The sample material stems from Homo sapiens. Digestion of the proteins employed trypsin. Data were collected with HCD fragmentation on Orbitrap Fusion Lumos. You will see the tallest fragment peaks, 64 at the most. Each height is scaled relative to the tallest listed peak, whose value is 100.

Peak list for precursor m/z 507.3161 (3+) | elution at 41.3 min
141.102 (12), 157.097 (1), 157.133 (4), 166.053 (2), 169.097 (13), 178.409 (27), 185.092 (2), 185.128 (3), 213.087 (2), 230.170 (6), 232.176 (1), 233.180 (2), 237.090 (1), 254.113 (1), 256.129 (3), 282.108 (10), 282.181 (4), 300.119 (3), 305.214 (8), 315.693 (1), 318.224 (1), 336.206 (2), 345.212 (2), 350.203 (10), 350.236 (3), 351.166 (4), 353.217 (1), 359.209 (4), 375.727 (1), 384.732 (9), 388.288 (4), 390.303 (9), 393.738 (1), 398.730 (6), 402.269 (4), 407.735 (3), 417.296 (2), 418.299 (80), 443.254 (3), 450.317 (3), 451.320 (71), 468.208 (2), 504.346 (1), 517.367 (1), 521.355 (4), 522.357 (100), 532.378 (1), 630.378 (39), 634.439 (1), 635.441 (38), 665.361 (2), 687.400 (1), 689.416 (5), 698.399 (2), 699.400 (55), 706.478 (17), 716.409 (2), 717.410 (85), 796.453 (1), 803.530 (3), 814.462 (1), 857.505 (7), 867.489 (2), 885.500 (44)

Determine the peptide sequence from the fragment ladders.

Given a precursor m/z of 507.3161 and a charge of 3+, the neutral mass equals 1518.926 Da.

Start at 19.018 (water plus a proton) and follow the y series from the C-terminus:
y1 451.320: +432.302 = K(+304.21)
y2 522.357: +71.037 = A
y3 635.441: +113.084 = L/I
y4 706.478: +71.037 = A
y5 803.530: +97.052 = P
MH+ exceeds the last y ion by 716.40, corresponding to a stretch of undetermined residues

b fragments, read from the N-terminus, starting with one proton (1.007):
b1 418.299: +417.292 = L/I with the terminal +304.21
b3 630.378: +212.079 = a gap that fits D + P (order open)
b4 717.410: +87.032 = S
b5 814.462: +97.052 = P
b6 885.500: +71.038 = A
MH+ less water exceeds the last b ion by 616.42, corresponding to a stretch of undetermined residues

Sequence with mass gaps: [+304.2071]-L<gap 212.079>SPALAK[+304.2071]. Each L may be isoleucine.

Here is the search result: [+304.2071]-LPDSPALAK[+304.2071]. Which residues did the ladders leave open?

212.079: PD, 212.080 by calculation
The whole peptide comes to 1518.927 Da, against 1518.926 measured.

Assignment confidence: 0.99
Ions assigned: 451.320 [y1] | 522.357 [y2] | 635.441 [y3] | 318.224 [y3(2+)] | 706.478 [y4] | 803.530 [y5] | 402.269 [y5(2+)] | 418.299 [b1] | 630.378 [b3] | 717.410 [b4] | 814.462 [b5] | 885.500 [b6] | 504.346 [y2-18] | 699.400 [b4-18] | 796.453 [b5-18] | 867.489 [b6-18] | 390.303 [a1] | 689.416 [a4] | 857.505 [a6] | 141.102 [int PA-28] | 157.097 [int SP-28] | 157.133 [int AL-28] | 169.097 [int PA] | 185.092 [int SP] | 185.128 [int AL] | 213.087 [int PD] | 256.129 [int SPA] | 282.108 [int PDS-18] | 282.181 [int PAL] | 300.119 [int PDS] | 353.217 [int PALA] | 468.208 [int PDSPA] | 305.214 [whole tag]